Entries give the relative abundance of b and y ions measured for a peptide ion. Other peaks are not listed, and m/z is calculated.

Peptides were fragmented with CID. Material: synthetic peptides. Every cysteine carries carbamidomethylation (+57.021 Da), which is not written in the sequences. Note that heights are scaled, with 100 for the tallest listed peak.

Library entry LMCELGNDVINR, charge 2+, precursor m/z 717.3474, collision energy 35
245.132  3 b2
289.162  18 y2
402.246  27 y3
405.162  10 b3
450.749  1 y8^2
501.314  15 y4
515.270  2 y9^2
534.205  15 b4
595.285  82 y10^2
616.341  17 y5
647.289  31 b5
660.805  18 y11^2
704.311  7 b6
730.384  18 y6
787.406  100 y7
818.354  4 b7
900.490  37 y8
933.380  6 b8
1029.532  20 y9
1032.449  13 b9
1145.533  13 b10
1189.563  21 y10
1259.576  6 b11

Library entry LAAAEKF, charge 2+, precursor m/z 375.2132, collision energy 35
166.086  13 y1
185.128  43 b2
256.166  7 b3
283.153  4 y5^2
292.674  1 b6^2
294.181  7 y2
327.203  4 b4
423.224  6 y3
456.245  3 b5
494.261  13 y4
565.298  100 y5
584.340  7 b6
636.335  10 y6

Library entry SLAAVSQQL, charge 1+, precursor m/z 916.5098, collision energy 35
260.160  2 y2
272.160  3 b3
343.198  8 b4
388.219  6 y3
442.266  27 b5
475.251  29 y4
529.298  9 b6
574.320  13 y5
645.357  17 y6
657.357  31 b7
716.394  22 y7
785.415  100 b8

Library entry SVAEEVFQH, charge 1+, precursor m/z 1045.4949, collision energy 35
387.187  8 b4
431.204  100 y3
516.230  30 b5
530.272  41 y4
615.298  56 b6
659.315  44 y5
762.367  58 b7
788.357  23 y6
859.394  92 y7
890.425  58 b8
958.463  2 y8

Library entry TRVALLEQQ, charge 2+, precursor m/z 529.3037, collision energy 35
258.156  28 b2
275.135  16 y2
357.224  6 b3
392.240  6 b7^2
404.178  27 y3
428.262  21 b4
456.269  10 b8^2
478.780  2 y8^2
517.262  39 y4
541.346  58 b5
630.346  14 y5
654.430  100 b6
701.383  5 y6
783.472  52 b7
800.451  10 y7
911.531  40 b8

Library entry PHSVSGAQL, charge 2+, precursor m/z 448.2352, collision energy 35
132.102  3 y1
235.119  4 b2
260.160  8 y2
318.659  13 b7^2
322.151  1 b3
331.198  2 y3
382.688  100 b8^2
388.219  4 y4
421.219  12 b4
475.251  9 y5
508.251  8 b5
565.273  5 b6
574.320  1 y6
636.310  27 b7
661.352  2 y7
764.369  27 b8

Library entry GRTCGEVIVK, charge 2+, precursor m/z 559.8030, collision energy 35
214.130  2 b2
246.181  25 y2
331.140  1 b6^2
359.265  8 y3
380.674  19 b7^2
437.216  19 b8^2
453.242  1 y8^2
458.334  21 y4
475.208  2 b4
486.750  4 b9^2
531.292  1 y9^2
532.230  3 b5
644.398  4 y6
661.272  36 b6
760.341  57 b7
804.428  2 y7
873.425  100 b8
905.476  6 y8
972.493  65 b9

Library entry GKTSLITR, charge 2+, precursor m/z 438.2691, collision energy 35
175.119  3 y1
186.124  46 b2
276.167  5 y2
287.171  7 b3
345.711  2 y6^2
389.251  16 y3
409.758  7 y7^2
487.287  5 b5
502.335  11 y4
589.367  34 y5
600.372  3 b6
690.414  100 y6

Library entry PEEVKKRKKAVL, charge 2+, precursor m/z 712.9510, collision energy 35
227.103  2 b2
356.145  8 b3
430.302  3 y4
455.214  10 b4
485.848  1 y8^2
498.303  2 b8^2
535.382  5 y9^2
558.397  7 y5
562.351  31 b9^2
583.309  11 b5
597.870  25 b10^2
599.903  24 y10^2
647.404  100 b11^2
664.425  9 y11^2
842.593  11 y7
867.505  7 b7
970.688  6 y8
995.600  12 b8
1069.757  5 y9
1123.695  1 b9
1198.799  3 y10
1327.842  1 y11

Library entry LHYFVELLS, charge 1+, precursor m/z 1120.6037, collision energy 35
414.214  2 b3
561.282  2 b4
660.350  6 b5
789.393  13 b6
902.477  50 b7
1015.561  100 b8

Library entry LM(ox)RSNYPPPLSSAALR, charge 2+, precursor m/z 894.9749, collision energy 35
288.203  2 y2
417.228  6 b3
430.277  3 y4
456.269  2 y9^2
488.239  3 b8^2
504.260  4 b4
504.795  4 y10^2
517.309  5 y5
536.766  2 b9^2
586.327  5 y11^2
593.308  1 b10^2
604.341  4 y6
618.303  5 b5
643.349  2 y12^2
680.340  3 b12^2
686.865  3 y13^2
715.858  3 b13^2
717.425  22 y7
751.377  5 b14^2
764.915  26 y14^2
781.366  28 b6
807.919  8 b15^2
814.478  11 y8
838.433  10 y15^2
878.419  14 b7
911.531  15 y9
975.472  2 b8
1008.584  100 y10
1171.647  15 y11
1185.609  3 b10
1272.641  3 b11
1285.690  8 y12
1359.673  2 b12
1372.722  27 y13
1430.710  2 b13
1501.747  2 b14
1528.823  1 y14
1614.831  13 b15

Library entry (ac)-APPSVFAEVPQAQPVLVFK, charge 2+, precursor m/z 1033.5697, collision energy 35
393.250  2 y3
641.329  1 b6
702.455  8 y6
712.366  2 b7
830.513  3 y7
841.409  6 b8
940.477  15 b9
977.046  100 y18^2
1126.662  44 y10
1225.730  6 y11
1236.626  3 b12
1354.773  2 y12
1364.684  1 b13
1425.810  1 y13
1572.878  1 y14
1772.958  1 b17